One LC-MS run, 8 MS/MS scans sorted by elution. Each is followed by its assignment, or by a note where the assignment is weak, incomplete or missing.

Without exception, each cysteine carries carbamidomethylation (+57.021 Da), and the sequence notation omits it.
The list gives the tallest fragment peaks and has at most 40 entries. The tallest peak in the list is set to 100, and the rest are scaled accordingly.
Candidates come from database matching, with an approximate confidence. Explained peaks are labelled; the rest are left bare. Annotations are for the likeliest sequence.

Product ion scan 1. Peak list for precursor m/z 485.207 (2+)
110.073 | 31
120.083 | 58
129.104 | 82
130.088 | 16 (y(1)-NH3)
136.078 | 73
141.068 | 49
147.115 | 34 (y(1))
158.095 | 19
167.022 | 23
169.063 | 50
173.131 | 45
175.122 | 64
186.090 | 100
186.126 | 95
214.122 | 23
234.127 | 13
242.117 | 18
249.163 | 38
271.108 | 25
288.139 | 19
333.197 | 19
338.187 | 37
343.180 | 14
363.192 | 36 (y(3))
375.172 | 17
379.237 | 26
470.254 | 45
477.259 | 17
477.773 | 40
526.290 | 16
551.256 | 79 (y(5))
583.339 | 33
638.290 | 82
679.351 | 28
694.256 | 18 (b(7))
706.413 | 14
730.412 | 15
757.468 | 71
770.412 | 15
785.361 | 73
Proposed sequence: TMADGMSEK
Confidence in the match: 45%

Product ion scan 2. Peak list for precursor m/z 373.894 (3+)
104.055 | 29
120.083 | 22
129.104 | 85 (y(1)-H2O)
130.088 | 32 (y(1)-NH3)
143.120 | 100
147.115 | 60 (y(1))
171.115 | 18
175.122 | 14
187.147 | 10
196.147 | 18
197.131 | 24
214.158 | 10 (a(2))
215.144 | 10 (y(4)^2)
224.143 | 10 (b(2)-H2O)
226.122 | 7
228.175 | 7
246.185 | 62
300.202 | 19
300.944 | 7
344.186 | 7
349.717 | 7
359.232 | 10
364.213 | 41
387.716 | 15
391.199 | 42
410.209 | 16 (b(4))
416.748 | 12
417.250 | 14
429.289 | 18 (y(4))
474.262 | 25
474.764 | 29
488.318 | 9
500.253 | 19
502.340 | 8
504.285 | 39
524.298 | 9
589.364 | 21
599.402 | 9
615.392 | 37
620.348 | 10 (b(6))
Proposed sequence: QIE(-h2o)GPLAPGKK
Confidence in the match: 35%

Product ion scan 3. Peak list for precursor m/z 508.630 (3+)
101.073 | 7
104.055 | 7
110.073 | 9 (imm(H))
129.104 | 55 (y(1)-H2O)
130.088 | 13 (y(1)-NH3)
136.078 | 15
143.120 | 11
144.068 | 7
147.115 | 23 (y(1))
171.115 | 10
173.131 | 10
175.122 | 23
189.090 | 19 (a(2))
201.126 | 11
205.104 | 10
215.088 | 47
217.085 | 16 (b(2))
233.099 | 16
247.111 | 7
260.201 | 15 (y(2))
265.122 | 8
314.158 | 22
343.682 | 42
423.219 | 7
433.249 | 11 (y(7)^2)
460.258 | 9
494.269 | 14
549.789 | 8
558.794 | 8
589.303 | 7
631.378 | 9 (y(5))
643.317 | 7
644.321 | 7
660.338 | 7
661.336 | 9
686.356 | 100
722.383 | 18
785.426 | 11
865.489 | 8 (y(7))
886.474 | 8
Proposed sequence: TDKVITPHLEEIK via the M+1 peak
Confidence in the match: 90%
Monoisotopic mass: 1521.8403 Da
Intensity explained: 27%
Bond coverage: 5 of 12

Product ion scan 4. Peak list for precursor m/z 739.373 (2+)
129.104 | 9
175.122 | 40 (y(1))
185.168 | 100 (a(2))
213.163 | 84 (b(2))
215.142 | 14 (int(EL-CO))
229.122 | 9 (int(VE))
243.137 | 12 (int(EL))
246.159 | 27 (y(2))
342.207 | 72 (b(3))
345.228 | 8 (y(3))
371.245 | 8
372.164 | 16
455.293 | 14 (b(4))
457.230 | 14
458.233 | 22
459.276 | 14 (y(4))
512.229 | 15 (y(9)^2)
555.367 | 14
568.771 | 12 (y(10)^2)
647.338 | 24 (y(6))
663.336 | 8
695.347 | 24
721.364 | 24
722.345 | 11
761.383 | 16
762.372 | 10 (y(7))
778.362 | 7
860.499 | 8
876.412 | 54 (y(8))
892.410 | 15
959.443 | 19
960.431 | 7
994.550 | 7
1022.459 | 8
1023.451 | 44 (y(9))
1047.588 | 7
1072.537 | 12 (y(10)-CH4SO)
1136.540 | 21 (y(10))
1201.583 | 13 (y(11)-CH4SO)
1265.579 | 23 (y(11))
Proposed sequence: LVELM(ox)NN(deam)GMNVAR
Confidence in the match: 65%
Next best: LVELM(ox)N(deam)NGMNVAR (confidence 30%)
Positional isomers that this scan does not fully resolve.

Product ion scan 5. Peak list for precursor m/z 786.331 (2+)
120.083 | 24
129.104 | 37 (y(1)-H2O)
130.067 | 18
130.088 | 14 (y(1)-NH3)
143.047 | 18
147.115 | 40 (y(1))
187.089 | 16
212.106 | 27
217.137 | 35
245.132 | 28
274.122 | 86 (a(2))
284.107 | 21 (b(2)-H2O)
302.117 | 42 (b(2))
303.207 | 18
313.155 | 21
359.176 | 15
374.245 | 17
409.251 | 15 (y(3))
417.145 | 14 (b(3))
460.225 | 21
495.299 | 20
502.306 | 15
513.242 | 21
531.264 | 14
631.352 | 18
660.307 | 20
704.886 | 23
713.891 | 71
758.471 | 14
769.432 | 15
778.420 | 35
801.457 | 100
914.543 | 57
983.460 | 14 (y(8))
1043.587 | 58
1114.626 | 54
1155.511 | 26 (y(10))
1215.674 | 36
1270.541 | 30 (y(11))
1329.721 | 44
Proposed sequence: DWDGN(deam)GDSWEYVK
Confidence in the match: 85%
Monoisotopic mass: 1570.6212 Da
Intensity explained: 28%
Bond coverage: 5 of 12

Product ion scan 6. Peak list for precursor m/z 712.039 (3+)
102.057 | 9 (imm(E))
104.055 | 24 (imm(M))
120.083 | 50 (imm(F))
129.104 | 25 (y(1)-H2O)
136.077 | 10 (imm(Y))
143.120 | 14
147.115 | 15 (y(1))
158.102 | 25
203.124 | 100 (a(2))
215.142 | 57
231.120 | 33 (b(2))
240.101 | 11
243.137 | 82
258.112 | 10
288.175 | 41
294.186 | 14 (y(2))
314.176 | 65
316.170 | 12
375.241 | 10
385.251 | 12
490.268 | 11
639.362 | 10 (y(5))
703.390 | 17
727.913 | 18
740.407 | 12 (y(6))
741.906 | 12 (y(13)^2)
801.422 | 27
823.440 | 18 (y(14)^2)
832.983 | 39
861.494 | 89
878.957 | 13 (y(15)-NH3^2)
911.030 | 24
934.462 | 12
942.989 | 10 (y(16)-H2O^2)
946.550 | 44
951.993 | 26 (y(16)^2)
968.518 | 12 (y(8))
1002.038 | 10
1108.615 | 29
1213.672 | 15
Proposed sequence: MVEQYGDLTKLDTPTFFK via the M+1 peak
Confidence in the match: 90%
Monoisotopic mass: 2132.0500 Da
Intensity explained: 37%
Bond coverage: 8 of 17

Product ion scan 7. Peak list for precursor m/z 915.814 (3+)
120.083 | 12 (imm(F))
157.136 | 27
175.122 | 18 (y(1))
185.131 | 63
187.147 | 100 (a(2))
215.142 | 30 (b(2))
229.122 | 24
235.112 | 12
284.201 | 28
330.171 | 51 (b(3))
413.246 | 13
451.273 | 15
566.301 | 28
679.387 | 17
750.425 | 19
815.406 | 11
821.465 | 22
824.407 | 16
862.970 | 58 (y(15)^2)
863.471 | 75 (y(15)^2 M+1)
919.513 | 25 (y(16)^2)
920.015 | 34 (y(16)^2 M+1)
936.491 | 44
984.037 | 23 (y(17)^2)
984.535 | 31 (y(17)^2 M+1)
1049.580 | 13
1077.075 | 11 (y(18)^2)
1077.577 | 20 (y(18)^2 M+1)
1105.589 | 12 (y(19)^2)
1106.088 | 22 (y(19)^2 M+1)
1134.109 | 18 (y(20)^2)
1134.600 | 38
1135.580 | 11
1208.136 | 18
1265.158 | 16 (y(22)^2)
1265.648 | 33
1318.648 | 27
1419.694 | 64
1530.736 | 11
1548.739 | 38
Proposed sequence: TIDFGGWELPVQFSGIKEEHQAVR via the M+2 peak
Confidence in the match: 90%
Monoisotopic mass: 2742.3766 Da
Intensity explained: 48%
Bond coverage: 9 of 23

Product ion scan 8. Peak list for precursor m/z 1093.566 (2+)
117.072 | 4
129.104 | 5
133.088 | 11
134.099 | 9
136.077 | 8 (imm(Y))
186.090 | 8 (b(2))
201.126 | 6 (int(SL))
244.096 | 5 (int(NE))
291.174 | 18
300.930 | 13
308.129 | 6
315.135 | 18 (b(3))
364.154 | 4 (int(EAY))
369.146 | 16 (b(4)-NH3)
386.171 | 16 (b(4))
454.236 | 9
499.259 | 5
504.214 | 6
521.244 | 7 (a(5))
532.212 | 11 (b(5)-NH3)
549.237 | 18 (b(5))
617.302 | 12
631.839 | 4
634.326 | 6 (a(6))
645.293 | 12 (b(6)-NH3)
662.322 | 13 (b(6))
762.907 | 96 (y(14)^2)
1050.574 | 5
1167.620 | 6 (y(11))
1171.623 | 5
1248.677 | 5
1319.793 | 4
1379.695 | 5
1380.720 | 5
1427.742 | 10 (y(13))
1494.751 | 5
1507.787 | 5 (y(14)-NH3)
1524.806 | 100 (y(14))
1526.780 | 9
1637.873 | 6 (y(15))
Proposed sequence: ANEAYLPPYGTGGSLYLRPF
Confidence in the match: 90%
Monoisotopic mass: 2185.0844 Da
Intensity explained: 72%
Bond coverage: 7 of 19

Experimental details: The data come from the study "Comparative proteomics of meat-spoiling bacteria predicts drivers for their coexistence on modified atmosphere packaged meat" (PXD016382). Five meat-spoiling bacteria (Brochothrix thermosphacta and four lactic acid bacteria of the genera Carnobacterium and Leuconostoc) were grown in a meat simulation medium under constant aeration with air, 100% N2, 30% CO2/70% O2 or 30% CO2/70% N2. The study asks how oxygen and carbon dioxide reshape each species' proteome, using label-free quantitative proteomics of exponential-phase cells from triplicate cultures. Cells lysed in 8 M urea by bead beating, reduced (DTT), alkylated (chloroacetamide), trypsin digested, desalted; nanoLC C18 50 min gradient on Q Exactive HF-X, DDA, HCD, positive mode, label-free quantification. Experimental condition: material: bacterial cells; medium: meat simulation medium; time: exponential growth phase. Enzyme: trypsin. Peptides were fragmented with HCD and the spectra were recorded on Q Exactive HF-X.